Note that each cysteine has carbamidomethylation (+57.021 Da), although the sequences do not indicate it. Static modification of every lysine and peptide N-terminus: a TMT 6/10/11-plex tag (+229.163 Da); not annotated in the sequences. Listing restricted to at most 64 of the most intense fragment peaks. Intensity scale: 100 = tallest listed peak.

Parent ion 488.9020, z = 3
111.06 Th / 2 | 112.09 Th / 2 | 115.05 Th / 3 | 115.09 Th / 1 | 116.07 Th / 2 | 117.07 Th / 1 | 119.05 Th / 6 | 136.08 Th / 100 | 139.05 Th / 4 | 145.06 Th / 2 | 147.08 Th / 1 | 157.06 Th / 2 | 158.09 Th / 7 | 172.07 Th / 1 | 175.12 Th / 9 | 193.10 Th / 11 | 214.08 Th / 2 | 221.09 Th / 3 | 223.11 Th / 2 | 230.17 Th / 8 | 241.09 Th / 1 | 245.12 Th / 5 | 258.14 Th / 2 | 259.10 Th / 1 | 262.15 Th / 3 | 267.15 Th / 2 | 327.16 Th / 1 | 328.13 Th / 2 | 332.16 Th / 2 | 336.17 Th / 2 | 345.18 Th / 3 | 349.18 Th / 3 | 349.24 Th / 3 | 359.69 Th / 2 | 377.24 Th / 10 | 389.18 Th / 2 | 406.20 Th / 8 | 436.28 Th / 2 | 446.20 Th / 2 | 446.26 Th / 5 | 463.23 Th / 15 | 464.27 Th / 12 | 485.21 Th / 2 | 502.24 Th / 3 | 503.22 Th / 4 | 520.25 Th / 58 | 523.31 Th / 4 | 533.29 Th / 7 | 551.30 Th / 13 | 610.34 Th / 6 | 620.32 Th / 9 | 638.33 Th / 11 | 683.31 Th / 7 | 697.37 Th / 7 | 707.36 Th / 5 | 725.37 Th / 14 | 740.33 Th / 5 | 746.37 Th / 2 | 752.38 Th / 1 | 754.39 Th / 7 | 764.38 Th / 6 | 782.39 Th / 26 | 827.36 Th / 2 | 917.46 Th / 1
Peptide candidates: {"FSSSSGYGGGSSR": "99%"}
Modified residues: only the fixed ones; Monoisotopic mass: 1463.6844 Da; Backbone bonds with an ion: 12 of 12; Organism: Homo sapiens
Marked peaks:
imm. Y	136.08
y6	520.25
b6	782.39
y5	463.23
b5	725.37
b3	551.30
b2	464.27
b4	638.33
int(GY-CO)	193.10
b1	377.24
b4-H2O	620.32
y1	175.12
cleaved tag	230.17
y4	406.20
y7	683.31
a5	697.37
b3-H2O	533.29
y1-NH3	158.09
a6	754.39
b6-H2O	764.38
a4	610.34
y8	740.33
b5-H2O	707.36
b2-H2O	446.26
y2-NH3	245.12
y6-NH3	503.22
a3	523.31
y3	349.18
a1	349.24
int(GG)	115.05
y2	262.15
int(GY)	221.09
y6-H2O	502.24
a2	436.28
y3-NH3	332.16
imm. R-NH3	112.09
int(SG)	145.06
y5-H2O^2	223.11
y4-NH3	389.18
y9	827.36
y5-NH3	446.20
int(GGGS)	259.10
int(GGG)	172.07
int(SG-CO)	117.07

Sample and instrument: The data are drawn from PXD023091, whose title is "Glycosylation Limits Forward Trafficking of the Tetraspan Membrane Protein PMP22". Taxon: Homo sapiens. Recorded for this sample: strain: HEK293; material: cell lysate; treatment: anti-myc co-immunoprecipitation (PMP22 bait); extract: anti-myc immunoprecipitate; method: TMT 6-plex, MudPIT LC-MS/MS. Digested with trypsin. Ions fragmented via HCD.